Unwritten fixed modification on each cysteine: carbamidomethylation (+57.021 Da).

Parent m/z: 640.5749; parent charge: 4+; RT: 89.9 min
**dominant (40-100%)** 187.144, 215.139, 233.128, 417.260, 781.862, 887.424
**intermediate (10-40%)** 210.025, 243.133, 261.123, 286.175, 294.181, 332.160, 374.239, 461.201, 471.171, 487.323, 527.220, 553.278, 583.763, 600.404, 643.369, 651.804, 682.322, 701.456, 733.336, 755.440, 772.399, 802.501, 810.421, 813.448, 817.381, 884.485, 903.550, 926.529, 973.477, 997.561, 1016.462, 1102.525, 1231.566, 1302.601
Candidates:
  LEELRTLAAPYAEEYKEQMFK (prob. 0.98)
Elemental formula: C116H179N27O36S
Backbone bonds with an ion: 12 of 20
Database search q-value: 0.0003
Neutral mass: 2558.270 Da
Residues whose order the peaks leave open: L1-E2, E3-A8, Q18-M19, F20-K21
Interpreted peaks: 215.139 is a2 | 243.133 is b2 | 286.175 is int. TLA | 294.181 is y2 | 332.160 is int. APY | 461.201 is int. PYAE | 553.278 is y4 | 651.804 is y10 2+ | 682.322 is y5 | 733.336 is y11 2+ | 781.862 is y12 2+ | 810.421 is y6 | 817.381 is y13 2+ | 926.529 is b8 | 973.477 is y7 | 997.561 is b9 | 1102.525 is y8 | 1231.566 is y9 | 1302.601 is y10

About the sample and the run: Sample from Salmo salar. Sample conditions: material: blood plasma. Digestion was done with trypsin. For these measurements the instrument was Q Exactive.